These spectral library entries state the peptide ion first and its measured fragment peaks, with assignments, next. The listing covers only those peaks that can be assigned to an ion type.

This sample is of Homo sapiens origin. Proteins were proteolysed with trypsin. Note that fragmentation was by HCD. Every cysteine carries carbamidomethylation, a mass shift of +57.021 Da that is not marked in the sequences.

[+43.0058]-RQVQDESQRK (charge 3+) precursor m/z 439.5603
{129.102, 26}(y1-H2O) {130.086, 7}(y1-NH3)
{147.113, 21}(y1) {200.114, 34}(b1)
{216.098, 12}(SQ internal) {227.066, 19}(DE-H2O internal)
{244.093, 10}(QD internal) {245.077, 9}(DE internal)
{259.656, 26}(y4²⁺) {285.168, 9}(QR internal)
{286.187, 6}(y2-NH3) {300.178, 17}(a2)
{303.214, 13}(y2) {311.147, 16}(b2-NH3)
{315.173, 33}(y5-H2O²⁺) {328.173, 85}(b2)
{372.200, 11}(SQR internal) {381.690, 7}(y6²⁺)
{399.246, 43}(a3) {410.215, 18}(b3-NH3)
{427.241, 100}(b3) {431.272, 29}(y3)
{433.886, 11}(parent-NH3³⁺) {437.208, 10}(y7-NH3²⁺)
{500.296, 10}(y4-H2O) {501.242, 13}(ESQR internal)
{501.279, 13}(y4-NH3) {518.305, 91}(y4)
{555.300, 23}(b4) {629.339, 19}(y5-H2O)
{647.346, 34}(y5) {653.299, 25}(b5-NH3)
{670.327, 51}(b5) {744.364, 7}(y6-H2O)
{762.374, 58}(y6) {782.341, 6}(b6-NH3)
P(correct): 99%